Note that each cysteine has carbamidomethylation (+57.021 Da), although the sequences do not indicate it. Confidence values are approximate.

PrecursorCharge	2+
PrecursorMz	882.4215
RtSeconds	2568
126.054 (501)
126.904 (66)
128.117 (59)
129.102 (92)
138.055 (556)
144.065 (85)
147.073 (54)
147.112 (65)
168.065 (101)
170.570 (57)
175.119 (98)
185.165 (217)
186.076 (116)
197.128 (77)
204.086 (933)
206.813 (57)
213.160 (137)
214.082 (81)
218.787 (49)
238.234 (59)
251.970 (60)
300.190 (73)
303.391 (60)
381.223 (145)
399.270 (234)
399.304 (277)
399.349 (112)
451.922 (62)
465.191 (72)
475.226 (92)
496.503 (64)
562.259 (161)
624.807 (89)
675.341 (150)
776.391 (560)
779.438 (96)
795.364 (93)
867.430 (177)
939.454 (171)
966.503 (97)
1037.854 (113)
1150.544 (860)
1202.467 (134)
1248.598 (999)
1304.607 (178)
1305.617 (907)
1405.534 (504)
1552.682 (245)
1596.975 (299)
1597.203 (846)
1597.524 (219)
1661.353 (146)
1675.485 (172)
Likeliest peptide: VLSCGPPNYTLSNGER (prob. 0.99)
Elemental formula: C74H118N22O26S
Calculated monoisotopic mass: 1762.8308 Da
Error: -1.4 ppm
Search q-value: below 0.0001
Precursor neutral mass: 1762.828 Da
Order not fixed by the main ion series: V1-L2, G5-P6, P7-N8, N13-E15
Peak assignments: y1 = 175.119, a2 = 185.165, b2 = 213.160, b3 = 300.190, y4 = 475.226, y5 = 562.259, y6 = 675.341, y7 = 776.391, y8 = 939.454, y10 = 1150.544, y12 = 1304.607

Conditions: The sample derives from Schistosoma mansoni. Experimental condition: material: esophageal fragment of adult worm; time: adult, 45 days after mouse infection. For digestion, trypsin was used. The experiment used Q Exactive HF as its mass spectrometer.